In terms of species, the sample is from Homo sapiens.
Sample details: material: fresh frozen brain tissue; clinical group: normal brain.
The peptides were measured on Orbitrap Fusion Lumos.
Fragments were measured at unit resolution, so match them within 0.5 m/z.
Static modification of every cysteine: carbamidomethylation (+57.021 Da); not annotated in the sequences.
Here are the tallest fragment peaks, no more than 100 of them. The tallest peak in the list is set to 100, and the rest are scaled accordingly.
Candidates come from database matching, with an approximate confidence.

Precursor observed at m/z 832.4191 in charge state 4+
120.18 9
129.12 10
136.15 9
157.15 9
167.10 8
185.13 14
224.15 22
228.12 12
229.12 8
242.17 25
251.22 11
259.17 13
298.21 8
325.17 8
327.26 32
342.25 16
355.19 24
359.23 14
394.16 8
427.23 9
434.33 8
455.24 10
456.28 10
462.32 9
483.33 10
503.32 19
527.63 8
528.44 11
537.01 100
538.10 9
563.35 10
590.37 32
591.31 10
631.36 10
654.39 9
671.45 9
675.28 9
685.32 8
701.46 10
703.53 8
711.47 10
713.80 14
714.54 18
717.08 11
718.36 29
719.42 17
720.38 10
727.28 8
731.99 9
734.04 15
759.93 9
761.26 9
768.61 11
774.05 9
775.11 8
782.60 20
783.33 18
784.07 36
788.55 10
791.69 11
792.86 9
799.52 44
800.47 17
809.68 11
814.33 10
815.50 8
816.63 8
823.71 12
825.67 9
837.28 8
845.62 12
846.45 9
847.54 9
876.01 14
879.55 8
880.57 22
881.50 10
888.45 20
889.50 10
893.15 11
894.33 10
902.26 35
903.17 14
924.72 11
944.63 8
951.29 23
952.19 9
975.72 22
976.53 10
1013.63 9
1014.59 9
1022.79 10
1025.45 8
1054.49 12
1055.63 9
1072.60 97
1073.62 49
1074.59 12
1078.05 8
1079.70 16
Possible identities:
* LNNLSPAPHLASGS(ph)PPPGLPSGLPSGLQSGSPSR (45%)
* LNNLS(ph)PAPHLASGSPPPGLPSGLPSGLQSGSPSR (30%)
* LNNLSPAPHLAS(ph)GSPPPGLPSGLPSGLQSGSPSR (25%)
Protein: SRC kinase signaling inhibitor 1 (SRCIN1, Q9C0H9)
Location: 294-327
Precursor neutral mass: 3325.647 Da
Assignments (best match): 537.01 -> y11²⁺; 1072.60 -> y11; 1073.62 -> y11+i; 902.26 -> b19-H3PO4²⁺; 590.37 -> y6; 718.36 -> y7; 951.29 -> b19²⁺; 888.45 -> y9; 503.32 -> y5; 719.42 -> y7+i; 342.25 -> b3; 359.23 -> y3; 228.12 -> b2; 845.62 -> b18-H3PO4²⁺; 768.61 -> b16-H3PO4²⁺; 1022.79 -> b22-H3PO4²⁺; 591.31 -> y6+i; 889.50 -> y9+i; 455.24 -> b4; 671.45 -> b14-H3PO4²⁺; 157.15 -> y1-H2O; 325.17 -> b3-NH3